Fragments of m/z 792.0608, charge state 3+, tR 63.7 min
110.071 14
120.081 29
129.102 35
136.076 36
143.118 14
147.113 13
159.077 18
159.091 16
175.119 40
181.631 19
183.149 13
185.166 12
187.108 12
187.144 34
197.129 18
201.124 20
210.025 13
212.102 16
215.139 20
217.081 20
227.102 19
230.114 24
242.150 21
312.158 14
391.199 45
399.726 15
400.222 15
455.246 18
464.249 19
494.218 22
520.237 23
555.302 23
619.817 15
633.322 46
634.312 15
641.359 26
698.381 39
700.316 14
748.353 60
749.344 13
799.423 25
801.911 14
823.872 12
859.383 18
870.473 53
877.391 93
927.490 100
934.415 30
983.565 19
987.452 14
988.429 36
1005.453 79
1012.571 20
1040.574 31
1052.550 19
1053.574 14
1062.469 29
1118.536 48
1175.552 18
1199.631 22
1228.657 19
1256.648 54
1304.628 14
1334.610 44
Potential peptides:
- (+57.02)-IRELETQISELQEDLESER - outside chance
- IRELE(+57.02)TQISELQEDLESER - outside chance
- IRE(+57.02)LETQISELQEDLESER - outside chance
Labelled peaks (best match): 143.118: a1 | 175.119: y1 | 201.124: int IS | 212.102: int TQ-H2O | 217.081: int SE | 230.114: int TQ | 242.150: int QI | 391.199: y3 | 400.222: b6++ | 455.246: b7-H2O++ | 464.249: b7++ | 494.218: y8-H2O++ | 520.237: y4 | 555.302: b9-H2O++ | 619.817: b10-H2O++ | 633.322: y5 | 698.381: b5 | 748.353: y6 | 859.383: y7-H2O | 877.391: y7 | 927.490: b7 | 988.429: y8-NH3 | 1005.453: y8 | 1040.574: b8 | 1118.536: y9 | 1228.657: a10 | 1256.648: b10 | 1334.610: y11

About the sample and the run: The material is from Mus musculus. Recorded for this sample: material: keratinocytes; genotype: Cre-inducible TurboID-MAP3K1 transgenic. The proteins underwent trypsin digestion. Spectra were recorded on Orbitrap Eclipse using HCD fragmentation.